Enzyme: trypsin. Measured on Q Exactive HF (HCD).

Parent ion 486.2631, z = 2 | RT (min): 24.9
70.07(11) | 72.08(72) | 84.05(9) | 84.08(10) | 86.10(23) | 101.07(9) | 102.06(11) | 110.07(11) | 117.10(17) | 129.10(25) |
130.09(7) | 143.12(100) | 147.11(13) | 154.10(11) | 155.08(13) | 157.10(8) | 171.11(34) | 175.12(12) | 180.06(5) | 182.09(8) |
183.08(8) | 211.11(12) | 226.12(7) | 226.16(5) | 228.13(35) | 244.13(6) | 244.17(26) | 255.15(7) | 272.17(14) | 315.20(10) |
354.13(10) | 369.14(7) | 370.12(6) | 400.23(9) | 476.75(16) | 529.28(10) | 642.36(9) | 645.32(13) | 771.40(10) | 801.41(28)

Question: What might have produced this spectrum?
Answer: AVGVNSEAPK
Reliability: very strong, 99%

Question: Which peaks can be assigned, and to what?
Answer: 70.07 [immonium P], 72.08 [immonium V], 84.05 [immonium E-18], 84.08 [immonium K-17], 102.06 [immonium E], 129.10 [y1-18], 130.09 [y1-17], 143.12 [a2], 147.11 [y1], 157.10 [internal VG], 171.11 [b2], 226.16 [y2-18], 228.13 [b3], 244.17 [y2], 315.20 [y3], 645.32 [y6], 801.41 [y8]

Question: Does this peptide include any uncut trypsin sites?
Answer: None were missed.

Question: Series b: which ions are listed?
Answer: b2 and b3.

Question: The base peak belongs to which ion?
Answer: m/z 143.12 represents a2, namely the first 2 residues (AV), charge 1+, minus CO.